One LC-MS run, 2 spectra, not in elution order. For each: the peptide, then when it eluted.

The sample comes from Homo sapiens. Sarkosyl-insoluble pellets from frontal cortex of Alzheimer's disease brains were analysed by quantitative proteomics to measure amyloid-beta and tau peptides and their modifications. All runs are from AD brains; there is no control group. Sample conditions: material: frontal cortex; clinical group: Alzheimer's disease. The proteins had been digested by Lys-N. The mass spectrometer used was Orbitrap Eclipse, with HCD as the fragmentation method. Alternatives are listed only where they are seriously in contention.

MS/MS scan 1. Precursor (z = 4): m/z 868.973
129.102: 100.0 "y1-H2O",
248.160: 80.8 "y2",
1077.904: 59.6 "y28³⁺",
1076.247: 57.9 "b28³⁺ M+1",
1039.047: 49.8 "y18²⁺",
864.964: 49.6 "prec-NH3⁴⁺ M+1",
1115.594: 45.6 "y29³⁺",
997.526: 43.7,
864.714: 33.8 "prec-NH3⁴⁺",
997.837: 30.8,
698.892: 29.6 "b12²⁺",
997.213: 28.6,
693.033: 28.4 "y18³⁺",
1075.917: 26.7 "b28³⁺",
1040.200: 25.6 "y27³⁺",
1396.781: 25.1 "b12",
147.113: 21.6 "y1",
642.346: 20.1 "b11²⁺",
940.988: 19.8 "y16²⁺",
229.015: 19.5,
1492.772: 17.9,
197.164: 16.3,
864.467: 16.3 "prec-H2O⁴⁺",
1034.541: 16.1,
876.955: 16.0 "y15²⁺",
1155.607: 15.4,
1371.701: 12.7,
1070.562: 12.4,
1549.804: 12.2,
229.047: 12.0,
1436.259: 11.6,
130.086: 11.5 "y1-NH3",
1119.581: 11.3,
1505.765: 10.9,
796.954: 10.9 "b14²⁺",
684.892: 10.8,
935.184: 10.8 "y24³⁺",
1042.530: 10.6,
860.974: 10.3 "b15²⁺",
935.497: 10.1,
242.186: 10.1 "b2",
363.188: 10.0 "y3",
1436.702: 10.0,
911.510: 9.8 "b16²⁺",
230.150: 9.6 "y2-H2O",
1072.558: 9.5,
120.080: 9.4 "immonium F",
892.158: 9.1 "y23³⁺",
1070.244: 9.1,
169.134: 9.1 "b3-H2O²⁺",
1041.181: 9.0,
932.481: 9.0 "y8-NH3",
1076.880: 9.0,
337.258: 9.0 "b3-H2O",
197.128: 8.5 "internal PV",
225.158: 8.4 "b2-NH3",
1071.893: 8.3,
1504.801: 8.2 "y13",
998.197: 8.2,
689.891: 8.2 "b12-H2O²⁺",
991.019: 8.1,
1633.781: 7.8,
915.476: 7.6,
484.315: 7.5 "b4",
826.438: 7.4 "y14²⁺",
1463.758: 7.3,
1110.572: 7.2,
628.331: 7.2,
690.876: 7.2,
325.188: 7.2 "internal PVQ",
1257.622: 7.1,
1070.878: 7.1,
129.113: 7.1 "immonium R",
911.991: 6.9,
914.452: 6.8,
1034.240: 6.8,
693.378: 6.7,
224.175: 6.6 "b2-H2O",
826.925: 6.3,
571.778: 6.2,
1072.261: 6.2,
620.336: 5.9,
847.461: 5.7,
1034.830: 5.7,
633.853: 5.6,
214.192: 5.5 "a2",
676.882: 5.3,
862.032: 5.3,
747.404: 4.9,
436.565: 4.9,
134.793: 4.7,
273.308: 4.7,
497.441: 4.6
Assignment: KLLEGEENRITIPVQTFSNLQIRETSLDTK [99%]
Elution time: 83.7 minutes

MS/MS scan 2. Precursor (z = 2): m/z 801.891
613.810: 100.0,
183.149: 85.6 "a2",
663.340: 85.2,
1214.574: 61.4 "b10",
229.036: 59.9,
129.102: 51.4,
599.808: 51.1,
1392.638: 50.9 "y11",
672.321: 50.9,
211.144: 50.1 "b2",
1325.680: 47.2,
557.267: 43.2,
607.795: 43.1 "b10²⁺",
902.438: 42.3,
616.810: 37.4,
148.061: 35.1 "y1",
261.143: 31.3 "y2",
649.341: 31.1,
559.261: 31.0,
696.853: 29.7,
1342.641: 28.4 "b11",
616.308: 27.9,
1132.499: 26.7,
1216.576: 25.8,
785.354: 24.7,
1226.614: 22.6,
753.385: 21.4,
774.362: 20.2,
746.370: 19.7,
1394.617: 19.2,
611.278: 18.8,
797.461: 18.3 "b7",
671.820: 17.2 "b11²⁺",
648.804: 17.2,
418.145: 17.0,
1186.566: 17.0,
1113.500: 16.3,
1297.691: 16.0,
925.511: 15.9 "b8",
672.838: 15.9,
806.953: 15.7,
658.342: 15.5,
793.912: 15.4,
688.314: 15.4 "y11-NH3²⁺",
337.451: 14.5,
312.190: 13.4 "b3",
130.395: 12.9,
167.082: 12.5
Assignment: PLTTVREQC[Carbamidomethyl]EQLE [99%]
Elution time: 47.2 minutes